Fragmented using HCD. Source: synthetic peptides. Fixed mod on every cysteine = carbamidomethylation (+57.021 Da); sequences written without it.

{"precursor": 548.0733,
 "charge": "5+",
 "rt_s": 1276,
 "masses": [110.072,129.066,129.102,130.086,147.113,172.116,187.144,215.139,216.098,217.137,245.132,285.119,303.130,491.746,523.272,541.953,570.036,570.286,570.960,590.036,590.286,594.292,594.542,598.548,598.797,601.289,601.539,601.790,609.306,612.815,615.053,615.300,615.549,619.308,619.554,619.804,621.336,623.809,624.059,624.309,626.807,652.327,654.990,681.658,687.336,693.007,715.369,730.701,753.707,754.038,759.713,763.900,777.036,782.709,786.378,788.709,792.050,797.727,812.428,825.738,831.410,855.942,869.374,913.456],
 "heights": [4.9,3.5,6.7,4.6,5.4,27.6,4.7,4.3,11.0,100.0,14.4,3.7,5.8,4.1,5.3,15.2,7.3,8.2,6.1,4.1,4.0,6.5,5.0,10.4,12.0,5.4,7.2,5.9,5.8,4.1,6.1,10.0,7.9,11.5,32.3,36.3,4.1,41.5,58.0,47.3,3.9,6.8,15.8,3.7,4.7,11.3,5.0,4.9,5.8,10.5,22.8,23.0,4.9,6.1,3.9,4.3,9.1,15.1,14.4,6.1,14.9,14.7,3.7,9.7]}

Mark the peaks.
y1 147.113; y5 523.272; y11++ 621.336; y13++ 715.369; y14++ 763.900; y15++ 812.428; y15+++ 541.953; y16++ 855.942; y16+++ 570.960; y17++ 913.456; y17+++ 609.306; y18+++ 654.990; y19+++ 693.007; y20+++ 730.701; y21+++ 759.713; y22+++ 797.727; y23+++ 831.410; b2 245.132; y1-H2O 129.102; y1-NH3 130.086; y11-NH3++ 612.815; a2 217.137; int IT-CO 187.144; int IT 215.139; int TN 216.098; int TNS-H2O 285.119; int TNS 303.130; H immonium 110.072

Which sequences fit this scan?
{"MITNSLNHDSPPSTPPRRPDTSTSK": 0.99}

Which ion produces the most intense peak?
m/z 217.137, ion a2, the first 2 residues (MI), charge 1+, minus CO.

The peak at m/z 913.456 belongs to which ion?
The annotation at m/z 913.456 is y17++, which stands for the last 17 residues (DSPPSTPPRRPDTSTSK), charge 2+.

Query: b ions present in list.
b2.

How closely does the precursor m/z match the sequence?
Calculation gives m/z 548.0732, hence an error of +0.2 ppm.